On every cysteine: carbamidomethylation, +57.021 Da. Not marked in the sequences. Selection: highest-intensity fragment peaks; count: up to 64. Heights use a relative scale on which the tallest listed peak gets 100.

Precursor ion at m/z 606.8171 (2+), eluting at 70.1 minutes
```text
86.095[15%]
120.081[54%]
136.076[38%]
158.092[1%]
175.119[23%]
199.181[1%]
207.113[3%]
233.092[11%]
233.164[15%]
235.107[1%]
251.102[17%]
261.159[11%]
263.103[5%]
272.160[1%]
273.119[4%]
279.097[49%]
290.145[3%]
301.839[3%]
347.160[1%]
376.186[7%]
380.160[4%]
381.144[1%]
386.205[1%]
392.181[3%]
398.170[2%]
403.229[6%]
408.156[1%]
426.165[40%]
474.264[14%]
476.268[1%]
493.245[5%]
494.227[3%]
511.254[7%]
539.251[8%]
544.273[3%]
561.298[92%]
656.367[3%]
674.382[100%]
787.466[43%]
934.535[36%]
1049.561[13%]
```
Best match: YDFLISAIDR
How sure: secure, 99%
Chemical formula: C56H85N13O17
Calculated monoisotopic mass: 1211.6186 Da
Precursor error: +0.8 ppm
Share of listed intensity explained: 94%
Bonds covered: 9 of 9
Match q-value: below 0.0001
Protein: Multicopper oxidase (SMACR_02760, A0A8S8ZI09)
Residues: 256-265
Species: Sordaria macrospora
Measured neutral mass: 1211.620 Da
Fragment ions:
imm. L/I	86.10
imm. F	120.08
imm. Y	136.08
y1-NH3	158.09
y1	175.12
int(FL-CO)	233.16
int(DF-CO)	235.11
a2	251.10
int(FL)	261.16
int(DF)	263.10
int(ISA)	272.16
y2-NH3	273.12
b2	279.10
y2	290.15
int(DFL)	376.19
y3-NH3	386.21
a3	398.17
y3	403.23
b3-H2O	408.16
b3	426.17
y4	474.26
a4	511.25
b4	539.25
y5-NH3	544.27
y5	561.30
y6-H2O	656.37
y6	674.38
y7	787.47
y8	934.54
y9	1049.56

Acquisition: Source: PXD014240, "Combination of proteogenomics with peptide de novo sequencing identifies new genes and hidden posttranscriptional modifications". The sample comes from Sordaria macrospora. Enzyme used for proteolysis: trypsin.